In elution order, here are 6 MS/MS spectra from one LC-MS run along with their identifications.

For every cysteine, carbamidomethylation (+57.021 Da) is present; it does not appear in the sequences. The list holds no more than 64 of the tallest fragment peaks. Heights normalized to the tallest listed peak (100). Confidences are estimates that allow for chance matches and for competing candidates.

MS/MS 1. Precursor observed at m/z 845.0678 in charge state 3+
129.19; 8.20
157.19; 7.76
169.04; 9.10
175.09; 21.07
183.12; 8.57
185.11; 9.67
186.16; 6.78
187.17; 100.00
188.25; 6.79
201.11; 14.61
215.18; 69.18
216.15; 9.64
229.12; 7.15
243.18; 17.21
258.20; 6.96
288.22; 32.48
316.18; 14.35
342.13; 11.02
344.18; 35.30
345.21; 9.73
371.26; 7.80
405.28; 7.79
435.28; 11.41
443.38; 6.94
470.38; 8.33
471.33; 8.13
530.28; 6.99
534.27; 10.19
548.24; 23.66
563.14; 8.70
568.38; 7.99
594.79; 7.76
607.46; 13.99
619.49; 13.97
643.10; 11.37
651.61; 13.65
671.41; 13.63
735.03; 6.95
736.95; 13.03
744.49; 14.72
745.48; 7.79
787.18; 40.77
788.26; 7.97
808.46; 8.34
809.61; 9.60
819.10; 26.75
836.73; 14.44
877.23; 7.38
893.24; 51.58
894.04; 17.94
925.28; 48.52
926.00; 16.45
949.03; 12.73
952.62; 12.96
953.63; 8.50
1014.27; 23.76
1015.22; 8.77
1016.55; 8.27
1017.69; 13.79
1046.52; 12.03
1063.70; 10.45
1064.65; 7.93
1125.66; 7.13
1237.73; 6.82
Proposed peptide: TLEVGGQPDGYDIGDAHHHVLM[Oxidation]R, 0.99
Mods: oxidation on M22
Annotation:
129.19; 8.20 (unassigned)
157.19; 7.76 (y1-H2O)
169.04; 9.10 (unassigned)
175.09; 21.07 (y1)
183.12; 8.57 (unassigned)
185.11; 9.67 (unassigned)
186.16; 6.78 (unassigned)
187.17; 100.00 (a2)
188.25; 6.79 (unassigned)
201.11; 14.61 (unassigned)
215.18; 69.18 (b2)
216.15; 9.64 (unassigned)
229.12; 7.15 (unassigned)
243.18; 17.21 (unassigned)
258.20; 6.96 (unassigned)
288.22; 32.48 (unassigned)
316.18; 14.35 (a3)
342.13; 11.02 (unassigned)
344.18; 35.30 (b3)
345.21; 9.73 (unassigned)
371.26; 7.80 (unassigned)
405.28; 7.79 (unassigned)
435.28; 11.41 (y3)
443.38; 6.94 (b4)
470.38; 8.33 (unassigned)
471.33; 8.13 (unassigned)
530.28; 6.99 (unassigned)
534.27; 10.19 (y4)
548.24; 23.66 (unassigned)
563.14; 8.70 (unassigned)
568.38; 7.99 (unassigned)
594.79; 7.76 (y10(2+))
607.46; 13.99 (unassigned)
619.49; 13.97 (unassigned)
643.10; 11.37 (unassigned)
651.61; 13.65 (y11(2+))
671.41; 13.63 (y5)
735.03; 6.95 (unassigned)
736.95; 13.03 (unassigned)
744.49; 14.72 (unassigned)
745.48; 7.79 (unassigned)
787.18; 40.77 (b22(3+))
788.26; 7.97 (unassigned)
808.46; 8.34 (y6)
809.61; 9.60 (unassigned)
819.10; 26.75 (y14(2+))
836.73; 14.44 (unassigned)
877.23; 7.38 (unassigned)
893.24; 51.58 (unassigned)
894.04; 17.94 (unassigned)
925.28; 48.52 (y16(2+))
926.00; 16.45 (unassigned)
949.03; 12.73 (unassigned)
952.62; 12.96 (unassigned)
953.63; 8.50 (unassigned)
1014.27; 23.76 (unassigned)
1015.22; 8.77 (unassigned)
1016.55; 8.27 (y8)
1017.69; 13.79 (y18(2+))
1046.52; 12.03 (unassigned)
1063.70; 10.45 (unassigned)
1064.65; 7.93 (unassigned)
1125.66; 7.13 (unassigned)
1237.73; 6.82 (unassigned)

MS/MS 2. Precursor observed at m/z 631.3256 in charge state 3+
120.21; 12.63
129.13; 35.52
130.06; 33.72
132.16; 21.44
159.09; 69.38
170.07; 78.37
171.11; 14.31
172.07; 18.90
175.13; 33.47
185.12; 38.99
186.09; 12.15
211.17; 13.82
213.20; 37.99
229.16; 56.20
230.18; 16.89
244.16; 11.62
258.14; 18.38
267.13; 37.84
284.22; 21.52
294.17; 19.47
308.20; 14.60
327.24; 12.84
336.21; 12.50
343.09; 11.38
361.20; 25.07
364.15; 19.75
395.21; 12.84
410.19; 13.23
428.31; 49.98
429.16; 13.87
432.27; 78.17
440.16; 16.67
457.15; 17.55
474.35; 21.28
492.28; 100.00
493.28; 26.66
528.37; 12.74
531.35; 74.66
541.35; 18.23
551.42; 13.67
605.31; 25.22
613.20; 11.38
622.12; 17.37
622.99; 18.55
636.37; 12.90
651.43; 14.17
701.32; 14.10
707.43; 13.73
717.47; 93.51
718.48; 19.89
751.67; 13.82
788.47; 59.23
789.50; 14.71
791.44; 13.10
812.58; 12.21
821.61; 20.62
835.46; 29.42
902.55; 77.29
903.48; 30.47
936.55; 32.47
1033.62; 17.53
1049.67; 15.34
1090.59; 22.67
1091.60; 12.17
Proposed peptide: WPSGIKDGAEFVIPTM[Oxidation]K, 0.99
Mods: oxidation on M16
Annotation:
120.21; 12.63 (imm F)
129.13; 35.52 (y1-H2O)
130.06; 33.72 (unassigned)
132.16; 21.44 (unassigned)
159.09; 69.38 (imm W)
170.07; 78.37 (unassigned)
171.11; 14.31 (unassigned)
172.07; 18.90 (unassigned)
175.13; 33.47 (unassigned)
185.12; 38.99 (unassigned)
186.09; 12.15 (unassigned)
211.17; 13.82 (unassigned)
213.20; 37.99 (unassigned)
229.16; 56.20 (unassigned)
230.18; 16.89 (unassigned)
244.16; 11.62 (unassigned)
258.14; 18.38 (unassigned)
267.13; 37.84 (unassigned)
284.22; 21.52 (b2)
294.17; 19.47 (y2)
308.20; 14.60 (unassigned)
327.24; 12.84 (unassigned)
336.21; 12.50 (unassigned)
343.09; 11.38 (unassigned)
361.20; 25.07 (unassigned)
364.15; 19.75 (unassigned)
395.21; 12.84 (y3)
410.19; 13.23 (b4-H2O)
428.31; 49.98 (b4)
429.16; 13.87 (b4+i)
432.27; 78.17 (unassigned)
440.16; 16.67 (unassigned)
457.15; 17.55 (b9(2+))
474.35; 21.28 (y4-H2O)
492.28; 100.00 (y4)
493.28; 26.66 (y4+i)
528.37; 12.74 (unassigned)
531.35; 74.66 (unassigned)
541.35; 18.23 (b5)
551.42; 13.67 (unassigned)
605.31; 25.22 (y5)
613.20; 11.38 (unassigned)
622.12; 17.37 (unassigned)
622.99; 18.55 (unassigned)
636.37; 12.90 (unassigned)
651.43; 14.17 (b6-H2O)
701.32; 14.10 (b13(2+))
707.43; 13.73 (unassigned)
717.47; 93.51 (unassigned)
718.48; 19.89 (unassigned)
751.67; 13.82 (unassigned)
788.47; 59.23 (unassigned)
789.50; 14.71 (unassigned)
791.44; 13.10 (unassigned)
812.58; 12.21 (unassigned)
821.61; 20.62 (unassigned)
835.46; 29.42 (unassigned)
902.55; 77.29 (unassigned)
903.48; 30.47 (unassigned)
936.55; 32.47 (unassigned)
1033.62; 17.53 (unassigned)
1049.67; 15.34 (unassigned)
1090.59; 22.67 (unassigned)
1091.60; 12.17 (unassigned)

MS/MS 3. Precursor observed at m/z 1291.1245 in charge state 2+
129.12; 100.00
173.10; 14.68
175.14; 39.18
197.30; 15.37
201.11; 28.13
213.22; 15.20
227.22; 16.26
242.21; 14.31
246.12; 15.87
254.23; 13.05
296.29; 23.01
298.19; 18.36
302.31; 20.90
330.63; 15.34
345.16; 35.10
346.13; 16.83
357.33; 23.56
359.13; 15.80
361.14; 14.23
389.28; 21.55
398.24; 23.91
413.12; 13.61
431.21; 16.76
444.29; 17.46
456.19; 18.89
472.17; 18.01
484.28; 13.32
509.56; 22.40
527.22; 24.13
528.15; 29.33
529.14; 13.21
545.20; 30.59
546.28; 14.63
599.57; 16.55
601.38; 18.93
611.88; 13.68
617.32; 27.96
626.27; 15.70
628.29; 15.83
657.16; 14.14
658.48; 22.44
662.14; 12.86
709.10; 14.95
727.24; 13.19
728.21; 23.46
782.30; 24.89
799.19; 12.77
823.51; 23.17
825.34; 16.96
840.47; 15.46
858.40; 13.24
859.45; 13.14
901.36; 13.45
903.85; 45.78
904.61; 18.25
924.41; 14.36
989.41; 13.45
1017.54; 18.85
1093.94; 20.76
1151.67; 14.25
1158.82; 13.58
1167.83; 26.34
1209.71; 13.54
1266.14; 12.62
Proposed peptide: AENDDVTLKPAEFYEENNITLR, 0.90
Mods: none
Annotation:
129.12; 100.00 (unassigned)
173.10; 14.68 (a2)
175.14; 39.18 (y1)
197.30; 15.37 (unassigned)
201.11; 28.13 (b2)
213.22; 15.20 (unassigned)
227.22; 16.26 (unassigned)
242.21; 14.31 (unassigned)
246.12; 15.87 (unassigned)
254.23; 13.05 (unassigned)
296.29; 23.01 (unassigned)
298.19; 18.36 (b3-NH3)
302.31; 20.90 (unassigned)
330.63; 15.34 (unassigned)
345.16; 35.10 (unassigned)
346.13; 16.83 (unassigned)
357.33; 23.56 (unassigned)
359.13; 15.80 (unassigned)
361.14; 14.23 (unassigned)
389.28; 21.55 (y3)
398.24; 23.91 (unassigned)
413.12; 13.61 (b4-NH3)
431.21; 16.76 (unassigned)
444.29; 17.46 (unassigned)
456.19; 18.89 (unassigned)
472.17; 18.01 (unassigned)
484.28; 13.32 (y4-H2O)
509.56; 22.40 (unassigned)
527.22; 24.13 (b5-H2O)
528.15; 29.33 (b5-NH3)
529.14; 13.21 (b5-NH3+i)
545.20; 30.59 (b5)
546.28; 14.63 (b5+i)
599.57; 16.55 (unassigned)
601.38; 18.93 (unassigned)
611.88; 13.68 (unassigned)
617.32; 27.96 (unassigned)
626.27; 15.70 (b6-H2O)
628.29; 15.83 (unassigned)
657.16; 14.14 (unassigned)
658.48; 22.44 (unassigned)
662.14; 12.86 (unassigned)
709.10; 14.95 (unassigned)
727.24; 13.19 (b7-H2O)
728.21; 23.46 (b7-NH3)
782.30; 24.89 (unassigned)
799.19; 12.77 (unassigned)
823.51; 23.17 (unassigned)
825.34; 16.96 (unassigned)
840.47; 15.46 (b8-H2O)
858.40; 13.24 (b8)
859.45; 13.14 (unassigned)
901.36; 13.45 (unassigned)
903.85; 45.78 (unassigned)
904.61; 18.25 (unassigned)
924.41; 14.36 (unassigned)
989.41; 13.45 (unassigned)
1017.54; 18.85 (unassigned)
1093.94; 20.76 (unassigned)
1151.67; 14.25 (y9)
1158.82; 13.58 (unassigned)
1167.83; 26.34 (unassigned)
1209.71; 13.54 (unassigned)
1266.14; 12.62 (unassigned)

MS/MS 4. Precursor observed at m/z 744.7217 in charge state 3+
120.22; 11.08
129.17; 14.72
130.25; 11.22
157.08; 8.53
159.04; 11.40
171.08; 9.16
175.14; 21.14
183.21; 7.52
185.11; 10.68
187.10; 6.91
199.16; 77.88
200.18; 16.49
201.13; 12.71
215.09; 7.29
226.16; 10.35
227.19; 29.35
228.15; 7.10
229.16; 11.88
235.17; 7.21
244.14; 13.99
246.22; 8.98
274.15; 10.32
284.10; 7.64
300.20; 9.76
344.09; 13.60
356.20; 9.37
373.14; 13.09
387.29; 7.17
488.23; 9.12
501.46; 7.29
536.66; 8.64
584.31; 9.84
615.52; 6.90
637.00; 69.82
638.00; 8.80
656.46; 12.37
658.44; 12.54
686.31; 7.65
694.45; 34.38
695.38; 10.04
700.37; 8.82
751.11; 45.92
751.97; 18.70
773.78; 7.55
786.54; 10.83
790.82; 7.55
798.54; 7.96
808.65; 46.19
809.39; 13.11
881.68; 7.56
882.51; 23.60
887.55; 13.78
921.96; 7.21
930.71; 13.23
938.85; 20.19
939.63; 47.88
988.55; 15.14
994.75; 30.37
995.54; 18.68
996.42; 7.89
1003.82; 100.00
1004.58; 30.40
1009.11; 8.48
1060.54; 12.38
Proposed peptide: LIENFDIDAEAESLREVIR, 0.99
Mods: none
Annotation:
120.22; 11.08 (imm F)
129.17; 14.72 (unassigned)
130.25; 11.22 (unassigned)
157.08; 8.53 (y1-H2O)
159.04; 11.40 (unassigned)
171.08; 9.16 (unassigned)
175.14; 21.14 (y1)
183.21; 7.52 (unassigned)
185.11; 10.68 (unassigned)
187.10; 6.91 (unassigned)
199.16; 77.88 (a2)
200.18; 16.49 (unassigned)
201.13; 12.71 (unassigned)
215.09; 7.29 (unassigned)
226.16; 10.35 (unassigned)
227.19; 29.35 (b2)
228.15; 7.10 (unassigned)
229.16; 11.88 (unassigned)
235.17; 7.21 (unassigned)
244.14; 13.99 (unassigned)
246.22; 8.98 (unassigned)
274.15; 10.32 (unassigned)
284.10; 7.64 (unassigned)
300.20; 9.76 (unassigned)
344.09; 13.60 (unassigned)
356.20; 9.37 (b3)
373.14; 13.09 (unassigned)
387.29; 7.17 (y3)
488.23; 9.12 (unassigned)
501.46; 7.29 (y8(2+))
536.66; 8.64 (unassigned)
584.31; 9.84 (unassigned)
615.52; 6.90 (unassigned)
637.00; 69.82 (y11(2+))
638.00; 8.80 (unassigned)
656.46; 12.37 (unassigned)
658.44; 12.54 (unassigned)
686.31; 7.65 (unassigned)
694.45; 34.38 (y12(2+))
695.38; 10.04 (unassigned)
700.37; 8.82 (unassigned)
751.11; 45.92 (y13(2+))
751.97; 18.70 (unassigned)
773.78; 7.55 (unassigned)
786.54; 10.83 (unassigned)
790.82; 7.55 (unassigned)
798.54; 7.96 (unassigned)
808.65; 46.19 (y14(2+))
809.39; 13.11 (unassigned)
881.68; 7.56 (unassigned)
882.51; 23.60 (unassigned)
887.55; 13.78 (unassigned)
921.96; 7.21 (unassigned)
930.71; 13.23 (unassigned)
938.85; 20.19 (y16(2+))
939.63; 47.88 (unassigned)
988.55; 15.14 (unassigned)
994.75; 30.37 (unassigned)
995.54; 18.68 (unassigned)
996.42; 7.89 (unassigned)
1003.82; 100.00 (y17(2+))
1004.58; 30.40 (unassigned)
1009.11; 8.48 (unassigned)
1060.54; 12.38 (unassigned)

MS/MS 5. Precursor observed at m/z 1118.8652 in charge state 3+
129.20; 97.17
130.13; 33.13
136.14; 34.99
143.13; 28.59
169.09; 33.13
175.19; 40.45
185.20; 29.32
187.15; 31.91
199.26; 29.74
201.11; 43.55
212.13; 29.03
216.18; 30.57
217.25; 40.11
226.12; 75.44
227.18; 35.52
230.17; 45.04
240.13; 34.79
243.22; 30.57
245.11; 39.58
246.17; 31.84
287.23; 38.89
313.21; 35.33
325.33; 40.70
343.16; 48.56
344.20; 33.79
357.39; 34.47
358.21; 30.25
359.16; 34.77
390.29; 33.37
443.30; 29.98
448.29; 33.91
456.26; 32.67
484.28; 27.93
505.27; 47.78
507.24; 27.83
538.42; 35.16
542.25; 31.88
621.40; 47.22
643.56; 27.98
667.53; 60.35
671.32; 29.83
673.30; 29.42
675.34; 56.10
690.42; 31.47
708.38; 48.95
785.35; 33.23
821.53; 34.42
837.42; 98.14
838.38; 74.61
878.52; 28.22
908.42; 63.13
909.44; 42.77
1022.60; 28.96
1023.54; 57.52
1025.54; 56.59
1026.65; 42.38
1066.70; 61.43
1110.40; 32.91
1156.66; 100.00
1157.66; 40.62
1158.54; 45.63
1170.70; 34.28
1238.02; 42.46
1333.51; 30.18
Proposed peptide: IDGVVHSIGFMPQSGMGINPFFDAPYEDVSK, 0.90
Mods: none
Annotation:
129.20; 97.17 (unassigned)
130.13; 33.13 (unassigned)
136.14; 34.99 (imm Y)
143.13; 28.59 (unassigned)
169.09; 33.13 (unassigned)
175.19; 40.45 (unassigned)
185.20; 29.32 (unassigned)
187.15; 31.91 (unassigned)
199.26; 29.74 (unassigned)
201.11; 43.55 (a2)
212.13; 29.03 (b2-NH3)
216.18; 30.57 (unassigned)
217.25; 40.11 (unassigned)
226.12; 75.44 (unassigned)
227.18; 35.52 (unassigned)
230.17; 45.04 (unassigned)
240.13; 34.79 (unassigned)
243.22; 30.57 (unassigned)
245.11; 39.58 (unassigned)
246.17; 31.84 (unassigned)
287.23; 38.89 (unassigned)
313.21; 35.33 (unassigned)
325.33; 40.70 (unassigned)
343.16; 48.56 (unassigned)
344.20; 33.79 (unassigned)
357.39; 34.47 (unassigned)
358.21; 30.25 (unassigned)
359.16; 34.77 (unassigned)
390.29; 33.37 (unassigned)
443.30; 29.98 (unassigned)
448.29; 33.91 (y4)
456.26; 32.67 (unassigned)
484.28; 27.93 (b5)
505.27; 47.78 (unassigned)
507.24; 27.83 (unassigned)
538.42; 35.16 (unassigned)
542.25; 31.88 (unassigned)
621.40; 47.22 (b6)
643.56; 27.98 (unassigned)
667.53; 60.35 (unassigned)
671.32; 29.83 (unassigned)
673.30; 29.42 (unassigned)
675.34; 56.10 (unassigned)
690.42; 31.47 (b7-H2O)
708.38; 48.95 (b7)
785.35; 33.23 (unassigned)
821.53; 34.42 (b8 or y14(2+))
837.42; 98.14 (y7)
838.38; 74.61 (unassigned)
878.52; 28.22 (b9)
908.42; 63.13 (y8)
909.44; 42.77 (y8+i)
1022.60; 28.96 (unassigned)
1023.54; 57.52 (y9)
1025.54; 56.59 (b10)
1026.65; 42.38 (b10+i)
1066.70; 61.43 (unassigned)
1110.40; 32.91 (unassigned)
1156.66; 100.00 (b11)
1157.66; 40.62 (b11+i)
1158.54; 45.63 (unassigned)
1170.70; 34.28 (y10)
1238.02; 42.46 (unassigned)
1333.51; 30.18 (unassigned)

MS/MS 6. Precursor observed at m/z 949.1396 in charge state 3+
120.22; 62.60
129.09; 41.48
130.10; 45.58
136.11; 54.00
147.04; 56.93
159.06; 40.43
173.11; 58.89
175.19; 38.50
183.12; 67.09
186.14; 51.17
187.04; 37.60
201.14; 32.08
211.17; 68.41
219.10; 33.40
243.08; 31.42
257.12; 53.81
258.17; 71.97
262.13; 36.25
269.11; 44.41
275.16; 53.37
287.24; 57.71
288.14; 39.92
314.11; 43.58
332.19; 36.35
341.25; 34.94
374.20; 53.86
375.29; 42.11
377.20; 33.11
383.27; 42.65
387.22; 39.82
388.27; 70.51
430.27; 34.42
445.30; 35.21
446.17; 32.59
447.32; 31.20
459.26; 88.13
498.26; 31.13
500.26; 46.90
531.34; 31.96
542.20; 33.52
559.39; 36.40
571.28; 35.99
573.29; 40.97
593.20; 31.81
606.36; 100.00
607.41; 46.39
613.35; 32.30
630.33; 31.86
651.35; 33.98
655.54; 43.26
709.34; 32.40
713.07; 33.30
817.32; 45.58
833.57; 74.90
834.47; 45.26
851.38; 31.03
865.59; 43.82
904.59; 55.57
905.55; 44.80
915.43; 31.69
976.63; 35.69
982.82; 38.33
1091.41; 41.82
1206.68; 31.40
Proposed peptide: VTPIYANASFVFNDTDDAANLFALQK, 0.90
Mods: none
Annotation:
120.22; 62.60 (imm F)
129.09; 41.48 (y1-H2O)
130.10; 45.58 (unassigned)
136.11; 54.00 (imm Y)
147.04; 56.93 (y1)
159.06; 40.43 (unassigned)
173.11; 58.89 (a2)
175.19; 38.50 (unassigned)
183.12; 67.09 (unassigned)
186.14; 51.17 (unassigned)
187.04; 37.60 (unassigned)
201.14; 32.08 (b2)
211.17; 68.41 (unassigned)
219.10; 33.40 (unassigned)
243.08; 31.42 (unassigned)
257.12; 53.81 (y2-H2O)
258.17; 71.97 (unassigned)
262.13; 36.25 (unassigned)
269.11; 44.41 (unassigned)
275.16; 53.37 (y2)
287.24; 57.71 (unassigned)
288.14; 39.92 (unassigned)
314.11; 43.58 (unassigned)
332.19; 36.35 (unassigned)
341.25; 34.94 (unassigned)
374.20; 53.86 (unassigned)
375.29; 42.11 (unassigned)
377.20; 33.11 (unassigned)
383.27; 42.65 (unassigned)
387.22; 39.82 (unassigned)
388.27; 70.51 (y3)
430.27; 34.42 (unassigned)
445.30; 35.21 (unassigned)
446.17; 32.59 (unassigned)
447.32; 31.20 (unassigned)
459.26; 88.13 (y4)
498.26; 31.13 (unassigned)
500.26; 46.90 (unassigned)
531.34; 31.96 (unassigned)
542.20; 33.52 (unassigned)
559.39; 36.40 (unassigned)
571.28; 35.99 (unassigned)
573.29; 40.97 (unassigned)
593.20; 31.81 (unassigned)
606.36; 100.00 (y5)
607.41; 46.39 (y5+i)
613.35; 32.30 (unassigned)
630.33; 31.86 (unassigned)
651.35; 33.98 (unassigned)
655.54; 43.26 (unassigned)
709.34; 32.40 (unassigned)
713.07; 33.30 (b13(2+))
817.32; 45.58 (unassigned)
833.57; 74.90 (y7)
834.47; 45.26 (y7+i)
851.38; 31.03 (unassigned)
865.59; 43.82 (unassigned)
904.59; 55.57 (y8)
905.55; 44.80 (unassigned)
915.43; 31.69 (unassigned)
976.63; 35.69 (unassigned)
982.82; 38.33 (unassigned)
1091.41; 41.82 (unassigned)
1206.68; 31.40 (unassigned)

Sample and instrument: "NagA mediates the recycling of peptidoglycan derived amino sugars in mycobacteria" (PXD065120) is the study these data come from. organism=Mycolicibacterium smegmatis. Whole-cell proteomics of Mycobacterium smegmatis wild type and a nagA deletion mutant grown in 7H9 medium to mid-exponential phase. The study asks how loss of the GlcNAc-6-P deacetylase NagA changes cell wall related protein abundance. Sample details: material: whole cells; medium: Middlebrook 7H9; time: mid-exponential phase (OD600 0.8); genotype: wild type. Proteins were subjected to digestion with trypsin. Run on Orbitrap Fusion. Fragment masses are of low resolution, good to about 0.5 m/z.